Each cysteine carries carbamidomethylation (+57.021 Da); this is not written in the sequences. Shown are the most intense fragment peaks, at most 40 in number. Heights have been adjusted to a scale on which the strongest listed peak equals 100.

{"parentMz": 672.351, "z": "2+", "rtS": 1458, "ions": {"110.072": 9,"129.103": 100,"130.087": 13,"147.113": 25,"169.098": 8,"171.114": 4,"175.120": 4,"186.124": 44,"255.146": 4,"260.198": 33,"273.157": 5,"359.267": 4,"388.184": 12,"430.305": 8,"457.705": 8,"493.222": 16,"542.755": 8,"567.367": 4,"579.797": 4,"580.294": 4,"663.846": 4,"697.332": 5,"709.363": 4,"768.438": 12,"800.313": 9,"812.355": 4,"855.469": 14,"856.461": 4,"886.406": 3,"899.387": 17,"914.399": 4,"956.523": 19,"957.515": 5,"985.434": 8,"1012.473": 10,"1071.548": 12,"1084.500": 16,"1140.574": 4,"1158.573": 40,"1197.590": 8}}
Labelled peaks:
- 129.103: y1-H2O
- 186.124: b2
- 1158.573: y11
- 260.198: y2
- 147.113: y1
- 956.523: y9
- 1084.500: b11
- 493.222: b10 2+
- 855.469: y8
- 130.087: y1-NH3
- 388.184: b4
- 1071.548: y10
- 768.438: y7
- 110.072: imm H
- 430.305: y4
- 169.098: b2-NH3
- 985.434: b10
- 1197.590: b12
- 457.705: b9 2+
- 542.755: b11 2+
- 273.157: b3
- 1140.574: y11-H2O
- 171.114: int(AV)
- 359.267: y3
- 567.367: y5
- 580.294: y11 2+ 13C
- 255.146: b3-H2O
- 914.399: b9
- 579.797: y11 2+
- 886.406: a9
Sequence: GKSDTSSNHAVLK, 99%
Molecular formula: C55H94N18O21 | Theoretical neutral mass: 1342.6841 Da | Explained intensity: 87% | Bond coverage: 10 of 12 | Source protein: Complement C1q tumor necrosis factor-related protein 3 (C1QTNF3, Q9BXJ4)

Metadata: Sampled organism(s): Homo sapiens. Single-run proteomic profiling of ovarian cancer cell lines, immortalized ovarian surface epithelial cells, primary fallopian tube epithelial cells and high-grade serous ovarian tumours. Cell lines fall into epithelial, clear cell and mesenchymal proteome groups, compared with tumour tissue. Experimental condition: material: cell line; strain: PEO1. Proteolysis was carried out with trypsin. The spectra were recorded with HCD fragmentation.